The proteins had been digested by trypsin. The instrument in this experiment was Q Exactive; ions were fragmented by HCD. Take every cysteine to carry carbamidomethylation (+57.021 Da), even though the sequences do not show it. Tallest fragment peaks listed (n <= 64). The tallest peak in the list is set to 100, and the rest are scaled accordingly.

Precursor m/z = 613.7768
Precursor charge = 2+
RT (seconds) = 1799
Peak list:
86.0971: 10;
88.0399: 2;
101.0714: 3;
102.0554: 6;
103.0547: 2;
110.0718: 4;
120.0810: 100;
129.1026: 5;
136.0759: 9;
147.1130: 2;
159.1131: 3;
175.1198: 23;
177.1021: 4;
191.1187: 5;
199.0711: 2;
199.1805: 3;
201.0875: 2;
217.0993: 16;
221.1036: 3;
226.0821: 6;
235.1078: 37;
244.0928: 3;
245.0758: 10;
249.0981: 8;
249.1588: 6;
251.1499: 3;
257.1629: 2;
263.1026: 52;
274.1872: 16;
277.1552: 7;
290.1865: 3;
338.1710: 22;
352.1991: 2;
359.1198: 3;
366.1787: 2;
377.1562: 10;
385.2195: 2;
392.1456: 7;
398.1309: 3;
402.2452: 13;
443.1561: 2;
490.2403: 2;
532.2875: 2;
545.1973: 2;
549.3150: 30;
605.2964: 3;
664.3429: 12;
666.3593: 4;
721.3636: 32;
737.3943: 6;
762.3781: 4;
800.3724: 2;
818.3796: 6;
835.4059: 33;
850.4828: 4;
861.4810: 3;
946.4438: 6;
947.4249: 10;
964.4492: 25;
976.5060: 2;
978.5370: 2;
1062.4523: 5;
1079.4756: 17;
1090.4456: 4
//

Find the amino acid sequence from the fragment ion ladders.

The precursor m/z of 613.7768 at charge 2+ translates to a neutral mass of 1225.539 Da.

The y series is read from the C-terminus and starts from water plus a proton (19.018):
y1 175.1198: +156.1020 = R
y2 274.1872: +99.0674 = V
y3 402.2452: +128.0580 = Q
y4 549.3150: +147.0698 = F
y5 664.3429: +115.0279 = D
y6 721.3636: +57.0207 = G
y7 835.4059: +114.0423 = N
y8 964.4492: +129.0433 = E
y9 1079.4756: +115.0264 = D
MH+ minus the last y ion: 147.07 = F

b ladder, read from the N-terminal end, beginning with a proton (1.007):
b2 263.1026: +262.0953 = a gap (could be D + F, or M + M, in either order)
b3 392.1456: +129.0430 = E

The matched peptide reads FDENGDFQVR and has a calculated mass of 1225.536 Da.

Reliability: very high, 99%
Explained peaks: {"88.0399": "imm(D)", "101.0714": "imm(Q)", "102.0554": "imm(E)", "120.0810": "imm(F)", "175.1198": "y1", "226.0821": "internal EN-H2O", "235.1078": "a2", "244.0928": "internal EN", "245.0758": "internal DE", "257.1629": "y2-NH3", "263.1026": "b2", "274.1872": "y2", "359.1198": "internal DEN", "385.2195": "y3-NH3", "392.1456": "b3", "402.2452": "y3", "532.2875": "y4-NH3", "545.1973": "b5-H2O", "549.3150": "y4", "664.3429": "y5", "721.3636": "y6", "818.3796": "y7-NH3", "835.4059": "y7", "946.4438": "y8-H2O", "947.4249": "y8-NH3", "964.4492": "y8", "1062.4523": "y9-NH3", "1079.4756": "y9"}